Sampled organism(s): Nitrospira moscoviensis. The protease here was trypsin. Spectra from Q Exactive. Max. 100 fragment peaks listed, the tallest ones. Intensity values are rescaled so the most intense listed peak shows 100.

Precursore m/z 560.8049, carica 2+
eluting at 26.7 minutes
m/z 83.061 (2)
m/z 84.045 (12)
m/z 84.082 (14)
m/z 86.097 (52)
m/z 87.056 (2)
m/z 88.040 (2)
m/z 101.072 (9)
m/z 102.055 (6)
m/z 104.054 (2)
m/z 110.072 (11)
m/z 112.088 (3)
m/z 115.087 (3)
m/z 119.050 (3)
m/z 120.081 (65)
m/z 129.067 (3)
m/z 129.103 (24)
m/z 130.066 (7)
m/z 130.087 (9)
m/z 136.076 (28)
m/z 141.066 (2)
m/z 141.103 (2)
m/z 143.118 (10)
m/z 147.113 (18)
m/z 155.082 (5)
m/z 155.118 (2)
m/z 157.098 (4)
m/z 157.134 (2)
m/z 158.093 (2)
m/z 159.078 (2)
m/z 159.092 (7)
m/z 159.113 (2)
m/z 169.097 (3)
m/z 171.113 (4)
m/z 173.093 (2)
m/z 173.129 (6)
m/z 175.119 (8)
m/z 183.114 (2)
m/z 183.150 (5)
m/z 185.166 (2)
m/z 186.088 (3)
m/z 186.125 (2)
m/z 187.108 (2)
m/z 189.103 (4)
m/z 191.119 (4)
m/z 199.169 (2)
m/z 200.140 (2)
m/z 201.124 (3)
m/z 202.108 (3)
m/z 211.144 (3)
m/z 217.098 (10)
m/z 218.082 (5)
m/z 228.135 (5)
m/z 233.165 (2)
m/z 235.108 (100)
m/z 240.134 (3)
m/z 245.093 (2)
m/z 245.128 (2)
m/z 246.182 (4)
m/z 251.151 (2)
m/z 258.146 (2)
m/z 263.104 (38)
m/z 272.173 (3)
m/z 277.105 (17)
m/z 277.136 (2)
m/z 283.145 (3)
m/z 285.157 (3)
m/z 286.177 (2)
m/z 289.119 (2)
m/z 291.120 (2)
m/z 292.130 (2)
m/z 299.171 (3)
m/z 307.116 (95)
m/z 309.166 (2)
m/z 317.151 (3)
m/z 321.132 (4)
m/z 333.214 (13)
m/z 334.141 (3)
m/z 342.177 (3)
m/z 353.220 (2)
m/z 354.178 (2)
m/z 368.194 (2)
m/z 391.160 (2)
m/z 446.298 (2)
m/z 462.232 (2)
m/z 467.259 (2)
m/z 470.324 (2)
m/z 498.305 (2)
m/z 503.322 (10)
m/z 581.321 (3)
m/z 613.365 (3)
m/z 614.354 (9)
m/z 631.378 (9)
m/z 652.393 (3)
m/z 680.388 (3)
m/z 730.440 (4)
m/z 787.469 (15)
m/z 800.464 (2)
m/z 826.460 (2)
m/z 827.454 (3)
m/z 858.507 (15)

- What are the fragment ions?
  y1 = 147.113 | y2 = 246.182 | y3 = 333.214 | y4 = 446.298 | y5 = 503.322 | y6 = 631.378 | y7 = 730.440 | y8 = 787.469 | y9 = 858.507 | b2 = 263.104 | b3 = 334.141 | b4 = 391.160 | y1-H2O = 129.103 | y1-NH3 = 130.087 | y6-H2O = 613.365 | y6-NH3 = 614.354 | b2-H2O = 245.093 | a1 = 88.040 | a2 = 235.108 | internal-AG = 129.067 | internal-GL-CO = 143.118 | internal-GV = 157.098 | internal-QG-CO = 158.093 | internal-SV-CO = 159.113 | internal-SV-H2O = 169.097 | internal-GL = 171.113 | internal-LS-CO = 173.129 | internal-LS-H2O = 183.114 | internal-QG = 186.088 | internal-SV = 187.108 | internal-VQ-CO = 200.140 | internal-LS = 201.124 | internal-VQ = 228.135 | internal-GLS-H2O = 240.134 | internal-GLS = 258.146 | internal-GVQ = 285.157 | internal-QGL = 299.171 | internal-GVQG = 342.177 | Imm-Q-NH3 = 84.045 | Imm-K-NH3 = 84.082 | Imm-L/I = 86.097 | Imm-Q = 101.072 | Imm-F = 120.081

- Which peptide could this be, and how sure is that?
  N(deam)FAGVQGLSVK
Reliability: 0.99
Competing matches: none close